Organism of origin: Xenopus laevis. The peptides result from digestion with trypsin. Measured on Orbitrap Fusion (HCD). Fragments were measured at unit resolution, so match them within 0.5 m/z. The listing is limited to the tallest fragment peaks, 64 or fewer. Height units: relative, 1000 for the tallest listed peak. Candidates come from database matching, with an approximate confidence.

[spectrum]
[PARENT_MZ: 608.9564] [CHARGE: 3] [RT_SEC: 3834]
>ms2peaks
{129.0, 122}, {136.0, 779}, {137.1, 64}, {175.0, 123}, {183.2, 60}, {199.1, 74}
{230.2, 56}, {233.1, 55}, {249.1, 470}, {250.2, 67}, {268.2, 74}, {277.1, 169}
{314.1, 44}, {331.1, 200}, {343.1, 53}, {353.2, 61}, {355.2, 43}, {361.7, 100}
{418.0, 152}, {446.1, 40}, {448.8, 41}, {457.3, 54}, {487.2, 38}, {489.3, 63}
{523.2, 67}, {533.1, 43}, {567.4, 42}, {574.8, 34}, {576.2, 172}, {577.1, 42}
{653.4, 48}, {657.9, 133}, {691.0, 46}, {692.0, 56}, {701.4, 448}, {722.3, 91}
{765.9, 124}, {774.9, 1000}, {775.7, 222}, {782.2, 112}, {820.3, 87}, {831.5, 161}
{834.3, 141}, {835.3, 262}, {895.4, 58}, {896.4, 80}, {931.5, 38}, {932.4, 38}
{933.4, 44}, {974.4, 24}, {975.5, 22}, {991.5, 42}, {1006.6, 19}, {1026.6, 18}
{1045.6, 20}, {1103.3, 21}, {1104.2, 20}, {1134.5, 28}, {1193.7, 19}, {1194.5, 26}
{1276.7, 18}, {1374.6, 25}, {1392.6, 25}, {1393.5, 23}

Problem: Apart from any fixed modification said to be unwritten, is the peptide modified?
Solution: No modifications to list.

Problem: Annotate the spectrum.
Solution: 175.0 y1+, 331.1 y2+, 446.1 y3+, 722.3 y5+, 361.7 y5++, 576.2 y9++, 657.9 y10++, 701.4 y11++, 774.9 y12++, 831.5 y13++, 277.1 b2+, 1103.3 b9+, 314.1 y2-NH3+, 820.3 y6-NH3+, 932.4 y7-H2O+, 933.4 y7-NH3+, 765.9 y12-H2O++, 249.1 a2+, 136.0 immonium Y

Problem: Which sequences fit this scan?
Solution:
  YLFSYSNIDFEDRR	near certain

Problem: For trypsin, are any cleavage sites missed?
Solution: The chain stayed uncut after R13, which makes 1.

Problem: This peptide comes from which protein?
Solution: glutathione transferase (hpgds.S, Q7SZA7), residues 20 to 33 (other genes whose proteins hold it: 2).

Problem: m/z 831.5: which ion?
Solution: Ion: y13++. m/z: 831.5. Corresponds to the last 13 residues (LFSYSNIDFEDRR), charge 2+.

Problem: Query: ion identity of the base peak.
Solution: The peak at m/z 774.9 belongs to y12++, i.e. the last 12 residues (FSYSNIDFEDRR), charge 2+.